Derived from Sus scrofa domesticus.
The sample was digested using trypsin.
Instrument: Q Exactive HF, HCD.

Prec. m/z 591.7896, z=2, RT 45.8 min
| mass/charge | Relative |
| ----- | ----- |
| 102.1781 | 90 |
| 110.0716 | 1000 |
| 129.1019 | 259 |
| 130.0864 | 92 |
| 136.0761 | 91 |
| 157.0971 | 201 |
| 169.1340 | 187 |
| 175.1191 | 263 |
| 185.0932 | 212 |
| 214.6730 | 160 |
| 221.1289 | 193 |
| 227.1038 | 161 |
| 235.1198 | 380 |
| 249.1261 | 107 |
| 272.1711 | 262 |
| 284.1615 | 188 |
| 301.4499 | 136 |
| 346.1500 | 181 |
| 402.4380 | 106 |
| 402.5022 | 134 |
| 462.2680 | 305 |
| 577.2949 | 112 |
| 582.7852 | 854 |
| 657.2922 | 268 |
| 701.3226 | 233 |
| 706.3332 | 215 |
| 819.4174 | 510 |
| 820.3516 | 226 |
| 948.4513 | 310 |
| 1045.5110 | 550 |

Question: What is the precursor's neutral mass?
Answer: Multiplying (m/z − 1.00728) by 2 gives a neutral mass of 1181.565 Da.

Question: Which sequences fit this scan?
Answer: HPELEDSSLR
Confidence: high, 99%

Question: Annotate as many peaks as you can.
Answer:
mz,ion
110.0716,immonium H
582.7852,parent-H2O++
1045.5110,y9+
819.4174,y7+
235.1198,b2+
948.4513,y8+
462.2680,y4+
175.1191,y1+
706.3332,y6+
346.1500,b3-H2O+
227.1038,int PE
577.2949,y5+